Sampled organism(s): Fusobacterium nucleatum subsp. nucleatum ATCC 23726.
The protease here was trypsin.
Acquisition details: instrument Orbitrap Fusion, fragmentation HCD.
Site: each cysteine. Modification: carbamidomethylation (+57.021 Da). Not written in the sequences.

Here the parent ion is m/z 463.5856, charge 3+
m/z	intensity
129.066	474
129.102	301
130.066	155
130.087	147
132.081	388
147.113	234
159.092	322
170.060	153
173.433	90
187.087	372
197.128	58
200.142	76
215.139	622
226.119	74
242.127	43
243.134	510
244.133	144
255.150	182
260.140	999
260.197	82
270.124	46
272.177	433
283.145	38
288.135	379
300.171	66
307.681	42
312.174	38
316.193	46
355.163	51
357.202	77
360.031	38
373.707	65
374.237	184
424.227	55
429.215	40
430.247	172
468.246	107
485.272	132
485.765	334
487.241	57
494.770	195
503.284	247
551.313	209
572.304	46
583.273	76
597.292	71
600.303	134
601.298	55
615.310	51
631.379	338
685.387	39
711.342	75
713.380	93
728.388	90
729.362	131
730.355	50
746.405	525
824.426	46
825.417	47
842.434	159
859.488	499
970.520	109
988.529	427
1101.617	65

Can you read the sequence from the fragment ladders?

The neutral mass is 1387.735 Da for the 3+ precursor at m/z 463.5856.

Reading the y ions from the C-terminus, with water plus a proton (19.018) as the start:
y1 147.113: +128.095 = K
y2 260.197: +113.084 = L/I
y3 374.237: +114.040 = N
y4 503.284: +129.047 = E
y5 631.379: +128.095 = K
y6 746.405: +115.026 = D
y7 859.488: +113.083 = L/I
y8 988.529: +129.041 = E
y9 1101.617: +113.088 = L/I
Gap between the last y ion and the whole peptide (MH+): 287.13 = perhaps M + R, or T + W (order unknown)

What the steps support is {287.13}LELDKENLK; they leave the rest open. L = Leu or Ile.

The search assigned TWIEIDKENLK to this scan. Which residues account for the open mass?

The gap of 287.13 is TW, calculated 287.127.
Peptide mass: 1387.735 Da (calculated).

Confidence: 99%
Ion assignments: 129.102 -> y1-H2O, 130.087 -> y1-NH3, 147.113 -> y1, 159.092 -> imm(W), 215.139 -> IE-CO internal, 243.134 -> IE internal, 260.140 -> a2, 260.197 -> y2, 270.124 -> b2-H2O, 272.177 -> WI-CO internal, 288.135 -> b2, 300.171 -> WI internal, 307.681 -> y5-NH3++, 316.193 -> y5++, 373.707 -> y6++, 374.237 -> y3, 429.215 -> WIE internal, 430.247 -> y7++, 485.272 -> y4-H2O, 485.765 -> y8-H2O++, 494.770 -> y8++, 503.284 -> y4, 551.313 -> y9++, 631.379 -> y5, 728.388 -> y6-H2O, 746.405 -> y6, 859.488 -> y7, 970.520 -> y8-H2O, 988.529 -> y8, 1101.617 -> y9